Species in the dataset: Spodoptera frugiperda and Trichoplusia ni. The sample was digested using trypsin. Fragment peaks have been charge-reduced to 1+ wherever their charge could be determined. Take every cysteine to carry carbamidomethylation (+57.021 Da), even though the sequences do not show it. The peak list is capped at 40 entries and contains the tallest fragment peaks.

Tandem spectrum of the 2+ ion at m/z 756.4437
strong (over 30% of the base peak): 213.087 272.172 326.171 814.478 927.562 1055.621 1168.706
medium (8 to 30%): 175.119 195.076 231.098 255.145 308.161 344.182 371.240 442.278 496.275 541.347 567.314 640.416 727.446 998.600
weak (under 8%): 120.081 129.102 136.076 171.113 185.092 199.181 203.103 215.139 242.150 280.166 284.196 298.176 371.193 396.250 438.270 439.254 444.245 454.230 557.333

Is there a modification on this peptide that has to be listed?
No, none.

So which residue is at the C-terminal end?
Arginine, written R.

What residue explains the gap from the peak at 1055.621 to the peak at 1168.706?
The gap equals 113.085 and corresponds to leucine or isoleucine (L/I), which has a residue mass of 113.084.

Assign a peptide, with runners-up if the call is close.
ETILGALSSVVAVPR
How sure: 99%

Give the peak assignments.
{"int. LG": 171.11, "y1+": 175.12, "a2+": 203.10, "b2-H2O+": 213.09, "int. TI": 215.14, "b2+": 231.10, "int. LGA": 242.15, "y2-NH3+": 255.15, "y2+": 272.17, "int. ILG": 284.20, "b3-H2O+": 326.17, "b3+": 344.18, "y3+": 371.24, "b4-H2O+": 439.25, "y4+": 442.28, "b5-H2O+": 496.28, "y5+": 541.35, "b6-H2O+": 567.31, "y6+": 640.42, "y7+": 727.45, "y8+": 814.48, "y9+": 927.56, "y10+": 998.60, "y11+": 1055.62, "y12+": 1168.71}